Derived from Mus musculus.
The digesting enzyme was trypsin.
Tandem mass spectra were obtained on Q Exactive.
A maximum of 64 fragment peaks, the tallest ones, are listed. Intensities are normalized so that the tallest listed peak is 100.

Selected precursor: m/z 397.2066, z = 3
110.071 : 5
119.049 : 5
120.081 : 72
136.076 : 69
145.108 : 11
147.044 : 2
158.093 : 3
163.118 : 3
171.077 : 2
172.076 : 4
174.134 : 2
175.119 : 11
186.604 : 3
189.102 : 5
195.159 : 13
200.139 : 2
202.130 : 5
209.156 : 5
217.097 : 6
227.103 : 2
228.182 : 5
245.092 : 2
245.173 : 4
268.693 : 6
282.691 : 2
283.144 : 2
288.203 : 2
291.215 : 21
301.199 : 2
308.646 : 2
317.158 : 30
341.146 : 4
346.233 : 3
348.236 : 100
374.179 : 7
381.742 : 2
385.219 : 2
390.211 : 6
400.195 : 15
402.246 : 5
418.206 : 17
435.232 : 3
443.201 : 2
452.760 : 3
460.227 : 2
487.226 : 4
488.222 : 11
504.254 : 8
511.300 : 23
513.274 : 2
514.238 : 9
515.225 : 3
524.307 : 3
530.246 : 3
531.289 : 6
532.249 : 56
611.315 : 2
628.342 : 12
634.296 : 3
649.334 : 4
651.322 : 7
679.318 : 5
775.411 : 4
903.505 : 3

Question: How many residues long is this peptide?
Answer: The peptide is 8 residues long.

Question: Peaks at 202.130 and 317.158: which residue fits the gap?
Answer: The difference is 115.028, which corresponds to aspartate (D), residue mass 115.027.

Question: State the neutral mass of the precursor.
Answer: 1188.598 Da, which is the difference m/z − 1.00728 multiplied by 3.

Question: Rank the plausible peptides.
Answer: [+144.1021]-GDTNFYGK[+144.1021] (very strong)

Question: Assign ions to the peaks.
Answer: 348.236 is y2; 120.081 is imm F; 136.076 is imm Y; 532.249 is b4; 317.158 is b2; 511.300 is y3; 291.215 is y1; 418.206 is b3; 400.195 is b3-H2O; 145.108 is whole tag; 514.238 is b4-H2O; 504.254 is a4; 651.322 is a5; 390.211 is a3; 679.318 is b5; 202.130 is b1; 515.225 is b4-NH3; 174.134 is a1

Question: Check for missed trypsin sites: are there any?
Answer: No missed sites.

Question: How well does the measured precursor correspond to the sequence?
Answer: The m/z should be 397.2079 in theory, so the error is -3.3 ppm.